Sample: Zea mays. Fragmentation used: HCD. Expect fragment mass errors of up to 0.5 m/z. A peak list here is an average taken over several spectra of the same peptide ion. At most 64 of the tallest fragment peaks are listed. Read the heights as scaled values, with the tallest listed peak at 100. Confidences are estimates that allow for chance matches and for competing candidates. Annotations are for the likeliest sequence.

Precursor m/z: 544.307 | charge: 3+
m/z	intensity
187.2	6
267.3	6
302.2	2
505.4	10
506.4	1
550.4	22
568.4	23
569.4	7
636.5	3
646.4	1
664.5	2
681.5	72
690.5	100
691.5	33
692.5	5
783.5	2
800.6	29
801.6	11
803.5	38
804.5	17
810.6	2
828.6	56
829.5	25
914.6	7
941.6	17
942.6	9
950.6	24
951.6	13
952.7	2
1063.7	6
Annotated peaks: 690.5 [y5]; 803.5 [y6 +L]; 950.6 [y7 +F]; 1063.7 [y8 +L]; 568.4 [b5]; 828.6 [b7 +LF]; 941.6 [b8 +L]; 550.4 [b5-18]; 664.5 [b6-17]; 800.6 [a7]; 681.5 [b6 or y11(2+)]; 569.4 [b5 iso1]; 691.5 [y5 iso1]; 804.5 [y6 iso1]; 829.5 [b7 iso1]; 942.6 [b8 iso1]; 951.6 [y7 iso1]
Peptide call: RLNPSLFLWDTLR, 90%
PTMs: none; Calculated monoisotopic mass: 1629.8991 Da; Explained intensity: 89%; Cleavages seen: 4 of 12; Order not shown by the fragments: R1-S5, W9-R13